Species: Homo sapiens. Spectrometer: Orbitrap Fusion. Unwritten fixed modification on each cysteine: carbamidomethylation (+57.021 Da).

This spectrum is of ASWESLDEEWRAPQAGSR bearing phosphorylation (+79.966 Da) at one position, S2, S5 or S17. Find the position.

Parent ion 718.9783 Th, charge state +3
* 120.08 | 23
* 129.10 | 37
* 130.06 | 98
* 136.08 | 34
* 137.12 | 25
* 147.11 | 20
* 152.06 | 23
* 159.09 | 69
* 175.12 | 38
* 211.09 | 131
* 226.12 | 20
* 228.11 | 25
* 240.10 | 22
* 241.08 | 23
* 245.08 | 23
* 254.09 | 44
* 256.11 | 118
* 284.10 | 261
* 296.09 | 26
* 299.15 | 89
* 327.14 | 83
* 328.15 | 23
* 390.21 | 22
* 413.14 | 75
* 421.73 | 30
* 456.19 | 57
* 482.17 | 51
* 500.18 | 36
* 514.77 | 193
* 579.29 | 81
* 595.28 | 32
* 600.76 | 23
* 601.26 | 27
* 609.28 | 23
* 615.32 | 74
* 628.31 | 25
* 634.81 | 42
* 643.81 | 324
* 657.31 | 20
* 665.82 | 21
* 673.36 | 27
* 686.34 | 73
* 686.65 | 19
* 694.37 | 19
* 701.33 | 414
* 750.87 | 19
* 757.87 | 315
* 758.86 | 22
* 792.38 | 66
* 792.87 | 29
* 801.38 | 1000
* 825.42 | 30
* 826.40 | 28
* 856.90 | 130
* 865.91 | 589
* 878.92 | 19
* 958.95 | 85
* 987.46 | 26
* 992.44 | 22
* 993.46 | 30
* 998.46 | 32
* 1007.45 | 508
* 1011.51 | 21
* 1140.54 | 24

The modification is assigned to S2: AS(ph)WESLDEEWRAPQAGSR. There is a fit between y14(2+) at 801.38, y15(2+) at 865.91 and y16(2+) at 958.95 and S2, and none between y14(2+) at 801.38, y15(2+) at 865.91 and y16(2+) at 958.95 and S5. Supporting ion data: y12(2+) at 701.33, y14(2+) at 801.38 and y15(2+) at 865.91. Fit: S2, not S17.

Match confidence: 99%
Annotated peaks: 801.38 (y14(2+)); 865.91 (y15(2+)); 701.33 (y12(2+)); 643.81 (y11(2+)); 757.87 (y13(2+)); 514.77 (y9(2+)); 856.90 (y15-H2O(2+)); 958.95 (y16(2+)); 327.14 (b3-H3PO4); 579.29 (y10(2+)); 615.32 (y6); 159.09 (imm. W); 792.38 (y14-H2O(2+)); 456.19 (b4-H3PO4); 634.81 (y11-H2O(2+)); 175.12 (y1); 825.42 (y8-NH3); 993.46 (y17-H3PO4(2+)); 421.73 (y8(2+)); 792.87 (y14-NH3(2+)); 601.26 (internal-EEWR); 1140.54 (y10-NH3); 245.08 (internal-DE); 328.15 (b3-H3PO4 13C); 390.21 (y4); 1011.51 (y9-NH3); 226.12 (internal-PQ)